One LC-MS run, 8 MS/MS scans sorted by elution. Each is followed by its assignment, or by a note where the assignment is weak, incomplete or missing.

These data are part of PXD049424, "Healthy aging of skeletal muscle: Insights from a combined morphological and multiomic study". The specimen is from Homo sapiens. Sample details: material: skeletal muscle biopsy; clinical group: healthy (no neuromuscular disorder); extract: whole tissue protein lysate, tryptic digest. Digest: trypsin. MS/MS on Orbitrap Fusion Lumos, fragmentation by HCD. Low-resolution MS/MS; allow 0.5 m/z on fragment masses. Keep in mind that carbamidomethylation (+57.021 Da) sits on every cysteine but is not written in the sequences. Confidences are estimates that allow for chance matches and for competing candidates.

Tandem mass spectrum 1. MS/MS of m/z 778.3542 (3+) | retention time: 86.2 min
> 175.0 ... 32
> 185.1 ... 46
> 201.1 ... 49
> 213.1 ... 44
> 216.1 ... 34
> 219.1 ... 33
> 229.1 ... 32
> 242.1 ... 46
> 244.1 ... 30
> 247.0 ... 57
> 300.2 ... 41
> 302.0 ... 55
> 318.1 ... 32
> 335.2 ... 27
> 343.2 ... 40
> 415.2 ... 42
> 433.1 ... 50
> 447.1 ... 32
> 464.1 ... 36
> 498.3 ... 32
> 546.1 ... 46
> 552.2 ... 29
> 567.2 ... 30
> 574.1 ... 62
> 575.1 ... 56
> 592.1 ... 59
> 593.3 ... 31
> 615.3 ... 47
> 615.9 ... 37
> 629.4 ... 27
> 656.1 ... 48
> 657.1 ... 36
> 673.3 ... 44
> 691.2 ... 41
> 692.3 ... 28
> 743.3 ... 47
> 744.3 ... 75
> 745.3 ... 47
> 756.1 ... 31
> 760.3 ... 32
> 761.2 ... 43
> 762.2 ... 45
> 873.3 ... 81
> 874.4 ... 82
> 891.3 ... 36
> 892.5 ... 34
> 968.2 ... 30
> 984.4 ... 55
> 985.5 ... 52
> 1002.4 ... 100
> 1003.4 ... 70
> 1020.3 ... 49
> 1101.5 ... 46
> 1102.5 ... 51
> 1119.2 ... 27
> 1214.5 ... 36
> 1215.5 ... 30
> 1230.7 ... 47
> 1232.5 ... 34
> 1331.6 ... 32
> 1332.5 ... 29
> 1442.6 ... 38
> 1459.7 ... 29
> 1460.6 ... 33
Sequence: MDADLSQLQTEVE(-18.01)EAVQECR
Match probability: 45%
Close rivals: MDADLSQLQTEVEE(-18.01)AVQECR (30%); MDADLSQLQTE(-18.01)VEEAVQECR (5%)
What each peak is, assuming the first:
- y1, 175.0
- a2, 219.1
- b2, 247.0
- b3, 318.1
- y2, 335.2
- b4, 433.1
- y3, 464.1
- b5, 546.1
- b10^2+, 552.2
- y4, 592.1
- y4 M+1, 593.3
- y10^2+, 615.9
- y5, 691.2
- b7-18, 743.3
- b7, 761.2
- y6, 762.2
- b8, 874.4
- y7, 891.3
- b9-18 or y8-18, 984.4
- y8 or b9, 1002.4
- y9 or y19^2+, 1101.5
- b11, 1232.5
- y11 or b12, 1331.6
- b13, 1442.6
- y12, 1459.7
- y12 M+1, 1460.6

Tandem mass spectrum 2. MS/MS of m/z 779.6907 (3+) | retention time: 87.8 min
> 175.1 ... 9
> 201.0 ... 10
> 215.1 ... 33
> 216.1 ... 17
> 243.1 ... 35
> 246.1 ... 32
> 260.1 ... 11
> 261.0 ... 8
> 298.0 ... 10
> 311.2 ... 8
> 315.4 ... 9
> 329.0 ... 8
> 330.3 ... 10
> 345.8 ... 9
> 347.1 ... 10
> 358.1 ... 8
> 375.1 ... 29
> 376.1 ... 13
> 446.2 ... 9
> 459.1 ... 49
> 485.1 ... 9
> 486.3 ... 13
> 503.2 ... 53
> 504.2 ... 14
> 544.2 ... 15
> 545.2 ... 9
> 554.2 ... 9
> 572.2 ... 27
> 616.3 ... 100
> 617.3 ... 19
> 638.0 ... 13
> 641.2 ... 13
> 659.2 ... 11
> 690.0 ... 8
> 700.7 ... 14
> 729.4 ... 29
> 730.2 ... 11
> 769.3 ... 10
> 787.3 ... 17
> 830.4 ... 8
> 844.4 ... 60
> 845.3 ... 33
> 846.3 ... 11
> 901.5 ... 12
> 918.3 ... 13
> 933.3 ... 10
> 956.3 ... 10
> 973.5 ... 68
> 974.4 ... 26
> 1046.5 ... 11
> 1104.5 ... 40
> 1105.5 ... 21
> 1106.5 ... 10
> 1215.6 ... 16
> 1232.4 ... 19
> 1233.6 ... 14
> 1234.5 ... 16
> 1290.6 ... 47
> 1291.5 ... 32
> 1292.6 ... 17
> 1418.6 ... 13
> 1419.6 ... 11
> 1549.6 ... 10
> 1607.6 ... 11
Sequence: LETDISQMQGEMEDILQEAR as its M+1 isotope
Match probability: 70%
Close rivals: LETDISQMQ(+0.98)GEMEDILQEAR (15%)
What each peak is, assuming the first:
- y1, 175.1
- a2, 215.1
- b2, 243.1
- y2, 246.1
- b6^2+, 330.3
- y3-17, 358.1
- y3, 375.1
- b4, 459.1
- y4-17, 486.3
- y4, 503.2
- y4 M+1, 504.2
- b5-18, 554.2
- b5, 572.2
- y5, 616.3
- b6-18, 641.2
- b6, 659.2
- y6, 729.4
- b7-18, 769.3
- b7, 787.3
- y14-18^2+, 830.4
- y7, 844.4
- y7 M+1, 845.3
- b8, 918.3
- y8-17, 956.3
- y8, 973.5
- y8 M+1, 974.4
- b9, 1046.5
- y9, 1104.5
- y9 M+1, 1105.5
- y10-18 or b11-17, 1215.6
- b11, 1232.4
- y11, 1290.6
- y11 M+1, 1291.5
- y12, 1418.6
- y12 M+1, 1419.6
- y13, 1549.6
- b14, 1607.6

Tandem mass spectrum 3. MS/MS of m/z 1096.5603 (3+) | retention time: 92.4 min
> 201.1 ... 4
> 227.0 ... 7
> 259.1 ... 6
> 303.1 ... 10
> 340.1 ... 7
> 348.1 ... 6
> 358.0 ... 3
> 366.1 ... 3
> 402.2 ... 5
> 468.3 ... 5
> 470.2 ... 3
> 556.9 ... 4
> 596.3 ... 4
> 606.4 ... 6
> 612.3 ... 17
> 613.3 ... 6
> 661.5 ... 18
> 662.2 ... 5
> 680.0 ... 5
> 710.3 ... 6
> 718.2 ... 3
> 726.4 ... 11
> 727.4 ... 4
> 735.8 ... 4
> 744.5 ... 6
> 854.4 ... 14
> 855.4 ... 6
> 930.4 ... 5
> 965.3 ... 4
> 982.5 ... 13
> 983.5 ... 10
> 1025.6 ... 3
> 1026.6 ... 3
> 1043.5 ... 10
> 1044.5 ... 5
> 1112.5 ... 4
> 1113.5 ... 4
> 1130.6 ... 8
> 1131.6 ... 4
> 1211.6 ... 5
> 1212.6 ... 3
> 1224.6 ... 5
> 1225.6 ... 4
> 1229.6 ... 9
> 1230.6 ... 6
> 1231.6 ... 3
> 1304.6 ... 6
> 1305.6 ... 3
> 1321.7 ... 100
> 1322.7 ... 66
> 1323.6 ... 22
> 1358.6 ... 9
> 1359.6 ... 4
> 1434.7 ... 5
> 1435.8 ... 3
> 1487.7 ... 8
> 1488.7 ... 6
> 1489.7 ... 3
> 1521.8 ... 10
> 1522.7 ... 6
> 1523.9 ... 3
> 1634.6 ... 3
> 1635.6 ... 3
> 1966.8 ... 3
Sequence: KLDLDNSGSLSVEEFMSLPELQQNPLVQR as its M+1 isotope
Match probability: 90%
Theoretical neutral mass: 3285.6551 Da; Stretches of unproven order: K1-L4, D5-S9, S17-L18, E20-L21, P25-L26, Q28-R29
What each peak is:
- y2, 303.1
- b3-17, 340.1
- y3, 402.2
- b4, 470.2
- y5, 612.3
- y5 M+1, 613.3
- y11^2+, 661.5
- b13^2+, 680.0
- y6, 726.4
- y6 M+1, 727.4
- b14^2+, 744.5
- y7, 854.4
- y7 M+1, 855.4
- b9, 930.4
- y8, 982.5
- b10, 1043.5
- b10 M+1, 1044.5
- b11-18, 1112.5
- b11, 1130.6
- b11 M+1, 1131.6
- b12-18, 1211.6
- y10, 1224.6
- y10 M+1, 1225.6
- b12, 1229.6
- b12 M+1, 1230.6
- y11-17, 1304.6
- y11-17 M+1, 1305.6
- y11, 1321.7
- y11 M+1, 1322.7
- b13, 1358.6
- b13 M+1, 1359.6
- b14, 1487.7
- b14 M+1, 1488.7
- y13, 1521.8
- y13 M+1, 1522.7
- b15, 1634.6
- b15 M+1, 1635.6

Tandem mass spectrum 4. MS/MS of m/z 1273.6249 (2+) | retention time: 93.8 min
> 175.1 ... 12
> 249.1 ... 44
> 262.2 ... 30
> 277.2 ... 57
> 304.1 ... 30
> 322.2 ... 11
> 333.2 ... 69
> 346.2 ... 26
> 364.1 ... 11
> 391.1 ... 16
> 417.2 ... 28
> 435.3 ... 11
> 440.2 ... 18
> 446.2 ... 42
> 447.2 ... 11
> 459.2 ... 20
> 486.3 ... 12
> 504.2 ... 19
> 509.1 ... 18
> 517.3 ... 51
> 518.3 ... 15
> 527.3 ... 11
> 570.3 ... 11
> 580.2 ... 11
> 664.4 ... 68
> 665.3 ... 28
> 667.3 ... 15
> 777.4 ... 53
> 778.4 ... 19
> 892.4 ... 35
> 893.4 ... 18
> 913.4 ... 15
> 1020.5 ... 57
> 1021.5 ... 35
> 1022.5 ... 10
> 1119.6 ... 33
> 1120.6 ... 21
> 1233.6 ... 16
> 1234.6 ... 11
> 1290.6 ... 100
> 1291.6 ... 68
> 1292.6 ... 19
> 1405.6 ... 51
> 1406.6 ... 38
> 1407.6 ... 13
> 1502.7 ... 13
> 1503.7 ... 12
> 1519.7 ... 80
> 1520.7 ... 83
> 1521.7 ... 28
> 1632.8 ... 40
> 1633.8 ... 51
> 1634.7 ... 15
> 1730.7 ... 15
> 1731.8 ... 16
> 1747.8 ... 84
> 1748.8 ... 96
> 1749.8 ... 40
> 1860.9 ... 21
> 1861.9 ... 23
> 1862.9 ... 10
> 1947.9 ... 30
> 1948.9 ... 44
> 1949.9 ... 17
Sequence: YLYSASIDLN(+0.98)DGNVQDIFALASR
Match probability: 50%
Close rivals: YLYSASIDLNDGN(+0.98)VQDIFALASR (25%); YLYSASIDLNDGNVQ(+0.98)DIFALASR (20%)
What each peak is, assuming the first:
- y1, 175.1
- a2, 249.1
- y2, 262.2
- b2, 277.2
- y3, 333.2
- b3, 440.2
- y4, 446.2
- y4 M+1, 447.2
- b4-18, 509.1
- y5, 517.3
- y5 M+1, 518.3
- b4, 527.3
- a5, 570.3
- b5-18, 580.2
- y6, 664.4
- y6 M+1, 665.3
- b6-18, 667.3
- y7, 777.4
- y7 M+1, 778.4
- y8, 892.4
- y8 M+1, 893.4
- b8, 913.4
- y9, 1020.5
- y9 M+1, 1021.5
- y10, 1119.6
- y10 M+1, 1120.6
- y11, 1233.6
- y11 M+1, 1234.6
- y12, 1290.6
- y12 M+1, 1291.6
- y13, 1405.6
- y13 M+1, 1406.6
- y14-18, 1502.7
- y14, 1520.7
- y14 M+1, 1521.7
- y15, 1633.8
- y15 M+1, 1634.7
- y16-18, 1730.7
- y16, 1748.8
- y16 M+1, 1749.8
- y17, 1861.9
- y17 M+1, 1862.9
- y18, 1948.9
- y18 M+1, 1949.9

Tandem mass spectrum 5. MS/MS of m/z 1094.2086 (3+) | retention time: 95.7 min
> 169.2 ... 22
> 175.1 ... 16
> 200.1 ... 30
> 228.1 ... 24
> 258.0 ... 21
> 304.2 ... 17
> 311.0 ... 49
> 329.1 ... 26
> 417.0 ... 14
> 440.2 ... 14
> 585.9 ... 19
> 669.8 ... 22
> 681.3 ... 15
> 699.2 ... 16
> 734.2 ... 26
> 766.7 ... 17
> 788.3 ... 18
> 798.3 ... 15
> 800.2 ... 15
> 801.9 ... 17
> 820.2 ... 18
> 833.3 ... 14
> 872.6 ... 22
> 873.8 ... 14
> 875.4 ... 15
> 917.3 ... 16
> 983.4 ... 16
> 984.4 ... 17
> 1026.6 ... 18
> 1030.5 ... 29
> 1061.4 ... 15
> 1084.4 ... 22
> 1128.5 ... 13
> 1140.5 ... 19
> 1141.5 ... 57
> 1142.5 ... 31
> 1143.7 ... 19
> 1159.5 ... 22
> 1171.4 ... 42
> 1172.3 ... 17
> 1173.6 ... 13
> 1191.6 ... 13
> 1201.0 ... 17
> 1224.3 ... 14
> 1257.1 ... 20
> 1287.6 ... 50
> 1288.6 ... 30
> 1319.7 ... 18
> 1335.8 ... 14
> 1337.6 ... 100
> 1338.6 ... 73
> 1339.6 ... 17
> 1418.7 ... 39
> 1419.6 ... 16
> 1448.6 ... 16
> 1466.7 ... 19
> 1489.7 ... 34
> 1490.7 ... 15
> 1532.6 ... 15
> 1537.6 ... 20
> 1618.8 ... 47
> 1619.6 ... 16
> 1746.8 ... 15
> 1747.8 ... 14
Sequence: NINEDIVKVDFEDVIAEPVGTYSFD(-18.01)GVWK
Match probability: 55%
Close rivals: NINEDIVKVDFEDVIAEPVGTYS(-18.01)FDGVWK (30%)
What each peak is, assuming the first:
- a2, 200.1
- b2, 228.1
- b6-18, 681.3
- b6, 699.2
- b13^2+, 766.7
- b7, 798.3
- b15^2+, 872.6
- y16^2+, 875.4
- y8, 983.4
- y9, 1084.4
- y20^2+, 1128.5
- b10, 1140.5
- y10, 1141.5
- y10 M+1, 1142.5
- b11, 1287.6
- b11 M+1, 1288.6
- y12-18, 1319.7
- y12, 1337.6
- y12 M+1, 1338.6
- y13-18, 1448.6
- y13, 1466.7
- y14, 1537.6

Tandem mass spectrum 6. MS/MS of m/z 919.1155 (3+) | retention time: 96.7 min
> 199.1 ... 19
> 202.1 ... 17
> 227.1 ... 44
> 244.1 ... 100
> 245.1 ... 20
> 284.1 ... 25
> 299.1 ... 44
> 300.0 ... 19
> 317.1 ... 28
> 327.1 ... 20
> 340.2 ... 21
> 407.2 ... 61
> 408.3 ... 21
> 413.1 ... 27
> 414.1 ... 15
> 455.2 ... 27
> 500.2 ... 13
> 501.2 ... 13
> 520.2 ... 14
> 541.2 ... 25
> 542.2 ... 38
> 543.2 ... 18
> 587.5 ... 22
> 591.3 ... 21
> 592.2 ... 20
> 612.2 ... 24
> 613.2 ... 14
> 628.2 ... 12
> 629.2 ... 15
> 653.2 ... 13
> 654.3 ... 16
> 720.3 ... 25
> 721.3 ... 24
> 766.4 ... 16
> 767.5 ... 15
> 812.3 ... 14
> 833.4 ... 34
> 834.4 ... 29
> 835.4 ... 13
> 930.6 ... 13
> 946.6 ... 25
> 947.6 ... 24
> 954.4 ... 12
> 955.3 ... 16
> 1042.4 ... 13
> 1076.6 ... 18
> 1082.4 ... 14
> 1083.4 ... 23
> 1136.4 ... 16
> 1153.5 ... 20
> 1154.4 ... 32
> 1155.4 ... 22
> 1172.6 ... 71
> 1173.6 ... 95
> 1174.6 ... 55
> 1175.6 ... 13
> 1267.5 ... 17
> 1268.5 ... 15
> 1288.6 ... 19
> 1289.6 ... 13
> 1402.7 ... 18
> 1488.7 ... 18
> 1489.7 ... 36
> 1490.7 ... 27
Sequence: YYQSPWEQAISNDPELLEALYPK as its M+1 isotope
Match probability: 25%
Close rivals: YYQSPWEQAISN(+0.98)DPELLEALYPK (10%)
What each peak is, assuming the first:
- y2-17, 227.1
- y2, 244.1
- a2, 299.1
- b2, 327.1
- y3, 407.2
- y3 M+1, 408.3
- b3, 455.2
- y4, 520.2
- b4, 542.2
- b4 M+1, 543.2
- y5, 591.3
- y6, 720.3
- y7, 833.4
- y8, 946.6
- b7, 954.4
- b8, 1082.4
- b9-17, 1136.4
- b9, 1153.5
- y10, 1172.6
- y13, 1488.7

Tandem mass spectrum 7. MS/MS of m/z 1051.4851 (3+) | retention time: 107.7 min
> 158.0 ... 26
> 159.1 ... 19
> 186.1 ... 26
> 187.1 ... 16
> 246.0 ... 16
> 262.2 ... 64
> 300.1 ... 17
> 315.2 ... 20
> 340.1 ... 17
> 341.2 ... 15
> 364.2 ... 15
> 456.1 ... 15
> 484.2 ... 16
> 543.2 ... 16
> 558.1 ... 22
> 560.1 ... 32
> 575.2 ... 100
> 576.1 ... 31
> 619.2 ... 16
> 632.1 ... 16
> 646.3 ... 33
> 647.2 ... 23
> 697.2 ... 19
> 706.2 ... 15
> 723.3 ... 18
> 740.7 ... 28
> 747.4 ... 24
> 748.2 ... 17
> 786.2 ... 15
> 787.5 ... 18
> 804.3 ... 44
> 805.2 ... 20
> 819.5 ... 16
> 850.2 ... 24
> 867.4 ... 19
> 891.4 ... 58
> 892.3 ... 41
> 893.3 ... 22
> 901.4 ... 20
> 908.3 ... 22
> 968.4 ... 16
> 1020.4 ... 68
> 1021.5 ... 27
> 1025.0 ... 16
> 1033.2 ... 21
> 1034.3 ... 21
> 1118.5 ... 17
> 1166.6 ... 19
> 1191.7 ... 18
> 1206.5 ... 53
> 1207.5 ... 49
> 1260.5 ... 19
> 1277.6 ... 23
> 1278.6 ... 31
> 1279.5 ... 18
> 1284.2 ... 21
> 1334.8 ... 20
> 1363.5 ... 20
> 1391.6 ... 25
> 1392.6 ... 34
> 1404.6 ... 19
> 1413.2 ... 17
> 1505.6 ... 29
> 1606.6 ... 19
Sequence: NAENMYYFSELALTLNAWESGTAPTDSR as its M+1 isotope
Match probability: 85%
Close rivals: NAENMYYFSELALTLN(+0.98)AWESGTAPTDSR (15%)
Theoretical neutral mass: 3150.4240 Da; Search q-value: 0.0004; Stretches of unproven order: N1-A2, N4-M5, Y7-L15, P24-D26, S27-R28
What each peak is, assuming the first:
- b2, 186.1
- y2, 262.2
- b3, 315.2
- b5-17, 543.2
- y5-17, 558.1
- b5, 560.1
- y5, 575.2
- y5 M+1, 576.1
- y6, 646.3
- b6-17, 706.2
- b6, 723.3
- y7, 747.4
- y8, 804.3
- y8 M+1, 805.2
- y9, 891.4
- y9 M+1, 892.3
- y10, 1020.4
- y10 M+1, 1021.5
- y11, 1206.5
- y11 M+1, 1207.5
- y12-17, 1260.5
- y12, 1277.6
- y13, 1391.6

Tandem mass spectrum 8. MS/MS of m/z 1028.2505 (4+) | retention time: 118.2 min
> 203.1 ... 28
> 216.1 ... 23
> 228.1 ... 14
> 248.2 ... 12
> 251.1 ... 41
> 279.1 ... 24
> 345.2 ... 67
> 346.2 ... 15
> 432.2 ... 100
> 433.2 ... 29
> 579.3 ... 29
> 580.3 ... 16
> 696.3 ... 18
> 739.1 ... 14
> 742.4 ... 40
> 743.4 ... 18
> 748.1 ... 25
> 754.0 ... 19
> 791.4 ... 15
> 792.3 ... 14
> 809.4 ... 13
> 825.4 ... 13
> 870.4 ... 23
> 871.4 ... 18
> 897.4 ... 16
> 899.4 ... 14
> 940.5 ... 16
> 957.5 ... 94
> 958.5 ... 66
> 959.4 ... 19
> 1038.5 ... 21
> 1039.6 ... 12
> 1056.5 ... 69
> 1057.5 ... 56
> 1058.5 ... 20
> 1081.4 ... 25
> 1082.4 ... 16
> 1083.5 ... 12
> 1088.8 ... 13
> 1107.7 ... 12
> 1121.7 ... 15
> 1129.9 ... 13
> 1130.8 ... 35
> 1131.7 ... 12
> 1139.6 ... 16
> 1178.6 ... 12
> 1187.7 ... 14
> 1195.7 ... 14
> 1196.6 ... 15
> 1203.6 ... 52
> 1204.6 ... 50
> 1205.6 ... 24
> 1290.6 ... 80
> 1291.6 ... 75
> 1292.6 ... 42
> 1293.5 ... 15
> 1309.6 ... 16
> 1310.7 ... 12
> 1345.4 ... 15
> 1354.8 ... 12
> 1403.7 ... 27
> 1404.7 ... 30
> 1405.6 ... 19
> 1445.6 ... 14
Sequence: FMSQSDISNAIDQMAHIGQTTLTGSALSFVSQYFSPTK as its M+1 isotope
Match probability: 65%
Close rivals: FMSQSDISN(+0.98)AIDQMAHIGQTTLTGSALSFVSQYFSPTK (10%)
What each peak is, assuming the first:
- y2, 248.2
- a2, 251.1
- b2, 279.1
- y3, 345.2
- y4, 432.2
- y4 M+1, 433.2
- y5, 579.3
- b6, 696.3
- y6, 742.4
- y6 M+1, 743.4
- b7-18, 791.4
- b7, 809.4
- y7, 870.4
- y8, 957.5
- y8 M+1, 958.5
- y9, 1056.5
- y9 M+1, 1057.5
- b10, 1081.4
- b10 M+1, 1082.4
- b20^2+, 1088.8
- b22^2+, 1195.7
- y10, 1203.6
- y10 M+1, 1204.6
- y11, 1290.6
- y11 M+1, 1291.6
- y12, 1403.7